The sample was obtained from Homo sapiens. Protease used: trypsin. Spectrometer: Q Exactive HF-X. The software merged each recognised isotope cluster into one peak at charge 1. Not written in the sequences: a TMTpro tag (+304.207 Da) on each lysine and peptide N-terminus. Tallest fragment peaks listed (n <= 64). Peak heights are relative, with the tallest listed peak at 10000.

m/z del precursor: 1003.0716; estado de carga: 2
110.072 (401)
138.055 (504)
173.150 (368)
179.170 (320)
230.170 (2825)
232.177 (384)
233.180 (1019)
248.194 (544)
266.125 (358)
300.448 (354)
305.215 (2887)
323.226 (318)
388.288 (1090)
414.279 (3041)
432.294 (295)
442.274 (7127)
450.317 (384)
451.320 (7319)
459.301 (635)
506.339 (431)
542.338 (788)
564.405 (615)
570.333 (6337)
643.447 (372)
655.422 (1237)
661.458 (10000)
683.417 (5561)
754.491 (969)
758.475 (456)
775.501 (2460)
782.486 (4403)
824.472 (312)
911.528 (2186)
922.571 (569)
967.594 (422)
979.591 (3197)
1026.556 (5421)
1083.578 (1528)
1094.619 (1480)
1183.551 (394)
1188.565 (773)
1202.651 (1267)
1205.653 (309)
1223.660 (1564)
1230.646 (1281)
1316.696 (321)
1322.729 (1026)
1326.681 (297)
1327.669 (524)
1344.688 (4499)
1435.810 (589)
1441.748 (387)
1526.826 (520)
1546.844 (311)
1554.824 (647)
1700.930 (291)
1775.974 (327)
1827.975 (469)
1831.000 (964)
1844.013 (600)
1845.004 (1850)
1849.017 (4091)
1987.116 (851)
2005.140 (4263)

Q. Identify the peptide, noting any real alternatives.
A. HQLVEDGFNPLK - 99%

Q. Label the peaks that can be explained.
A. 110.072 -> immonium H | 305.215 -> cleaved tag | 414.279 -> a1 | 442.274 -> b1 | 451.320 -> y1 | 542.338 -> a2 | 564.405 -> y2 | 570.333 -> b2 | 643.447 -> y3-H2O | 655.422 -> a3 | 661.458 -> y3 | 683.417 -> b3 | 754.491 -> a4 | 758.475 -> y4-NH3 | 775.501 -> y4 | 782.486 -> b4 | 911.528 -> b5 | 922.571 -> y5 | 979.591 -> y6 | 1026.556 -> b6 | 1083.578 -> b7 | 1094.619 -> y7 | 1202.651 -> a8 | 1205.653 -> y8-H2O | 1223.660 -> y8 | 1230.646 -> b8 | 1316.696 -> a9 | 1322.729 -> y9 | 1326.681 -> b9-H2O | 1327.669 -> b9-NH3 | 1344.688 -> b9 | 1435.810 -> y10 | 1441.748 -> b10 | 1526.826 -> a11 | 1546.844 -> y11-NH3 | 1554.824 -> b11 | 2005.140 -> p

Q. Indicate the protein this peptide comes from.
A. Long-chain fatty acid transport protein 6 (SLC27A6, Q9Y2P4), residues 575 to 586.

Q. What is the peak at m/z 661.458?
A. m/z 661.458 represents y3, namely the last 3 residues (PLK), charge 1+.

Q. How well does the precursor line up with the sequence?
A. The m/z should be 1003.0718 in theory, so the error is -0.2 ppm.